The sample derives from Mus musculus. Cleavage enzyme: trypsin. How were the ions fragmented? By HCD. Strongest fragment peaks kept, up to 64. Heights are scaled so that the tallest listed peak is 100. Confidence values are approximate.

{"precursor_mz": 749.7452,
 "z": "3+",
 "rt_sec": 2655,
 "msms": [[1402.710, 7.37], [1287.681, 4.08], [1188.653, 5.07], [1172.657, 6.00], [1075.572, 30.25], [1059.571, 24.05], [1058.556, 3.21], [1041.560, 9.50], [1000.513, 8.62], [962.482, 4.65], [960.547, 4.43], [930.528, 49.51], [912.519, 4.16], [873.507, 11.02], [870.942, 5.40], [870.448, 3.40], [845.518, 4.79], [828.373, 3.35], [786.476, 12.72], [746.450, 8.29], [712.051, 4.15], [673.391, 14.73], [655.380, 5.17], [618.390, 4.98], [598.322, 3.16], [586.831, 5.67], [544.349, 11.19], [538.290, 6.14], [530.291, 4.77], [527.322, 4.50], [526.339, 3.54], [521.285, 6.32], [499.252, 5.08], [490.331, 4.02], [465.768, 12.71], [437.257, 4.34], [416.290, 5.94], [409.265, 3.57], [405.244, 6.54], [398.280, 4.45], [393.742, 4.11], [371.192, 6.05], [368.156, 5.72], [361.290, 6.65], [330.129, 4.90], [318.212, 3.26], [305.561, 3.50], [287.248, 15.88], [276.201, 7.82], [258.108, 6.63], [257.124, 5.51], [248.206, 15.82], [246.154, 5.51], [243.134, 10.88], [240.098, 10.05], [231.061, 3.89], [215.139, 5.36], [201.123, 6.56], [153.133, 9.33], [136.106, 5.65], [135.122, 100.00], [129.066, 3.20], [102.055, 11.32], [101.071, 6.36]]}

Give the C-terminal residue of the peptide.
It is lysine (K).

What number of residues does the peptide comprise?
The peptide has 19 residues.

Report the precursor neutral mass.
Take the m/z, subtract 1.00728, multiply what remains by 3, and you get 2246.214 Da.

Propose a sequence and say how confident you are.
IK(+6)LEQQVDDLEGSLEQEK(+6)K(+6) [99%]

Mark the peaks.
153.133 = y1, 287.248 = y2, 416.290 = y3, 544.349 = y4, 673.391 = y5, 786.476 = y6, 393.742 = y6++, 873.507 = y7, 437.257 = y7++, 930.528 = y8, 465.768 = y8++, 1059.571 = y9, 530.291 = y9++, 1172.657 = y10, 586.831 = y10++, 1287.681 = y11, 1402.710 = y12, 1000.513 = y17++, 712.051 = y18+++, 248.206 = b2, 361.290 = b3, 490.331 = b4, 618.390 = b5, 746.450 = b6, 845.518 = b7, 960.547 = b8, 1075.572 = b9, 538.290 = b9++, 1188.653 = b10, 135.122 = y1-H2O, 136.106 = y1-NH3, 398.280 = y3-H2O, 526.339 = y4-H2O, 527.322 = y4-NH3, 655.380 = y5-H2O, 912.519 = y8-H2O, 1041.560 = y9-H2O, 521.285 = y9-H2O++, 870.448 = y15-H2O++, 870.942 = y15-NH3++, 201.123 = int(SL), 215.139 = int(LE-CO), 231.061 = int(DD), 240.098 = int(EQ-H2O), 243.134 = int(LE), 257.124 = int(QQ), 258.108 = int(EQ), 330.129 = int(VDD), 371.192 = int(LEQ), 499.252 = int(LEQQ), 101.071 = immonium Q, 102.055 = immonium E